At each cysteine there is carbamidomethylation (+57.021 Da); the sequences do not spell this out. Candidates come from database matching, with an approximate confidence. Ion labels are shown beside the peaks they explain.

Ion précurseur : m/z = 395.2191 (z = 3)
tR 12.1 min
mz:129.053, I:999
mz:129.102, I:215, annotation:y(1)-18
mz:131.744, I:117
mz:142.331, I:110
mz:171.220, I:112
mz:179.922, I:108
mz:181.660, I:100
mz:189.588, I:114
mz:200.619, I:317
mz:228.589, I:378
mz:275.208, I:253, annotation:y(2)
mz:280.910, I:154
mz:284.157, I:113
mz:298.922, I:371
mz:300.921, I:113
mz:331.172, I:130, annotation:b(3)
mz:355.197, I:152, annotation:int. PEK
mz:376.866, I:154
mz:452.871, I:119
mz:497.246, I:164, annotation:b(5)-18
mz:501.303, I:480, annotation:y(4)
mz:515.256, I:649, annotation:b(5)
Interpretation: SRSPSPAPEKK (fairly high, 90%)
Precursor error: -0.2 ppm | Backbone bonds with an ion: 4 of 10 | Protein: Serine/arginine repetitive matrix protein 1 (SRRM1, Q8IYB3) | Position in protein: 207-217 | Taxon: Homo sapiens

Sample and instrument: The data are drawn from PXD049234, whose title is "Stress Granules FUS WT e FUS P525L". Source species: Homo sapiens. The sample: material: stress granule immunoprecipitate; genotype: FUS wild type; treatment: anti-GFP pull-down (GFP-G3BP1); stress: sodium arsenite 0.5 mM. The peptides come from proteins digested with trypsin. Spectra from Orbitrap Exploris 480, fragmentation method HCD.